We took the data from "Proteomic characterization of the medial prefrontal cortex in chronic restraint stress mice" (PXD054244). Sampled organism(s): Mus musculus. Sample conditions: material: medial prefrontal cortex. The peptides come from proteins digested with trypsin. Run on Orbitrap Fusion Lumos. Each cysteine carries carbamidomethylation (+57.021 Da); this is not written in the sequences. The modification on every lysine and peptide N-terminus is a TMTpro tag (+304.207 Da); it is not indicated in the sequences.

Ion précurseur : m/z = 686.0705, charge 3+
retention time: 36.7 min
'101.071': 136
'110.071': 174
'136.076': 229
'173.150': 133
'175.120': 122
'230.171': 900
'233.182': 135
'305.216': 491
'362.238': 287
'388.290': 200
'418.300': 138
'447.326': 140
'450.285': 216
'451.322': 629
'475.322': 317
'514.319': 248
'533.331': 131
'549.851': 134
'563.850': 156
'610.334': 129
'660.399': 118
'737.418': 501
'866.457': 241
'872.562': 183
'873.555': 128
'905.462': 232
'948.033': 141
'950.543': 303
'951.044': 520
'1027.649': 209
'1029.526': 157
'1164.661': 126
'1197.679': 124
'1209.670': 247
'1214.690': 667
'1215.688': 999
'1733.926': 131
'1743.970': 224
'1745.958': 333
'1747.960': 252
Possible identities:
1. GLFDEYGSKK (prob. 99%)
Theoretical neutral mass: 2055.1822 Da; Explained intensity: 29%; Bond coverage: 6 of 9; Protein: Endoplasmin (Hsp90b1, P08113); Protein positions: 396-405; Organism: Mus musculus; Neutral mass: 2055.190 Da; Residues the ladder does not order: F3-D4, G7-K9
Peak labels: 136.076 -> imm Y; 305.216 -> whole tag; 362.238 -> b1; 447.326 -> a2; 451.322 -> y1; 475.322 -> b2; 660.399 -> y6^2+; 737.418 -> b4; 866.457 -> b5; 1029.526 -> b6